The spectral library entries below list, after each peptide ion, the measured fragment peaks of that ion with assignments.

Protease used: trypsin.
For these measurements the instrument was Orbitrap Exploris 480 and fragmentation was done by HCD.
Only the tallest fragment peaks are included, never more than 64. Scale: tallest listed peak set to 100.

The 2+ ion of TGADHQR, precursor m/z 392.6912
BEGIN PEAKS
657.338   100
352.654   87
683.325   73 = y6
159.078   72 = b2
342.167   68 = y6(2+)
129.103   66
383.683   60 = p-18(2+)
626.305   60 = y5
440.241   57 = y3
555.261   56 = y4
303.181   41 = y2
586.289   39
110.072   38 = Imm-H
441.235   37
230.116   33 = b3
103.310   31
175.120   30 = y1
215.854   29
157.882   27
217.700   26
END PEAKS
Estimated probability: 99%